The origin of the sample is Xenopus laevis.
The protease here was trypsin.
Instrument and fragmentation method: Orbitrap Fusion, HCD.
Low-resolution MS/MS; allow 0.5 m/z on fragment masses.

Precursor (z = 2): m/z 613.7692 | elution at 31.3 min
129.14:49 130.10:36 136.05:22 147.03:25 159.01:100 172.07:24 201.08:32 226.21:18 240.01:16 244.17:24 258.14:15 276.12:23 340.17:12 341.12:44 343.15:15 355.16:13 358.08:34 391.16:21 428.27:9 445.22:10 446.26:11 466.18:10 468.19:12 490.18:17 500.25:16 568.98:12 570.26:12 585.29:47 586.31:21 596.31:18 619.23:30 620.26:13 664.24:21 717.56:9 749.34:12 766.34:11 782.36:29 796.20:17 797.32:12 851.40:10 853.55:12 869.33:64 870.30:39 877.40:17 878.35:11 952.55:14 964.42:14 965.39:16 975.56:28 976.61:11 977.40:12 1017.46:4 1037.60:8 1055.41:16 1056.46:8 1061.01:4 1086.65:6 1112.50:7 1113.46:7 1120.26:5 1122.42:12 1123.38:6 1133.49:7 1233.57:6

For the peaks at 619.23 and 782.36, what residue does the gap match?
With a residue mass of 163.06, tyrosine (Y) matches the gap of 163.13.

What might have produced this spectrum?
1. NGWSYEVDEK (very strong)

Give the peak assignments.
147.03  y1
276.12  y2
391.16  y3
490.18  y4
619.23  y5
782.36  y6
869.33  y7
1055.41  y8
1112.50  y9
172.07  b2
358.08  b3
445.22  b4
129.14  y1-H2O
258.14  y2-H2O
1037.60  y8-H2O
340.17  b3-H2O
341.12  b3-NH3
136.05  Y immonium
159.01  W immonium
620.26  y5 13C
870.30  y7 13C
1056.46  y8 13C